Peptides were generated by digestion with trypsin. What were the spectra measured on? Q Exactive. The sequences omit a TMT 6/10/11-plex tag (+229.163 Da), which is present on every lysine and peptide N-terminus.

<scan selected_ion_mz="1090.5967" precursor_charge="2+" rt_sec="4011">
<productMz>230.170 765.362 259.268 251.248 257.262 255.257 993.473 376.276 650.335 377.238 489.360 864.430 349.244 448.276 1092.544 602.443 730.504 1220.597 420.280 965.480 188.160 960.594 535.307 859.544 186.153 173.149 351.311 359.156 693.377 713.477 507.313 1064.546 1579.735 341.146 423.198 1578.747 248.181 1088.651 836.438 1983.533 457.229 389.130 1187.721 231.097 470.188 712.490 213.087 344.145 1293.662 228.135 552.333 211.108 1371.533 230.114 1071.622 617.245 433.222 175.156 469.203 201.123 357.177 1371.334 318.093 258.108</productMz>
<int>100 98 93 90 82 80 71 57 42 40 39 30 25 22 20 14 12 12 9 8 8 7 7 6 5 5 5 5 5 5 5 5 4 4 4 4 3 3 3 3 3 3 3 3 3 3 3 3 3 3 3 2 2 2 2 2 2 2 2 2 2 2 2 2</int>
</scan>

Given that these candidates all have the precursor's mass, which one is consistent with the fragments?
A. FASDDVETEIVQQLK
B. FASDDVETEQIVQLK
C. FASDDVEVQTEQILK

Choice C, FASDDVEVQTEQILK.

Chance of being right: 99%
Interpreted peaks: internal TE-H2O = 213.087, internal VQ = 228.135, internal QT = 230.114, tag ion = 230.170, internal TE = 231.097, internal EQ = 258.108, internal SDD = 318.093, internal QTE-H2O = 341.146, internal DVE = 344.145, a1 = 349.244, internal EVQ = 357.177, internal QTE = 359.156, y1 = 376.276, b1 = 377.238, internal ASDD = 389.130, a2 = 420.280, b2 = 448.276, y2 = 489.360, a3 = 507.313, b3 = 535.307, y3 = 602.443, b4 = 650.335, y4-H2O = 712.490, y4-NH3 = 713.477, y4 = 730.504, b5 = 765.362, a6 = 836.438, y5 = 859.544, b6 = 864.430, y6 = 960.594, a7 = 965.480, b7 = 993.473, a8 = 1064.546, y7-NH3 = 1071.622, y7 = 1088.651, b8 = 1092.544, y8 = 1187.721, b9 = 1220.597, b12 = 1578.747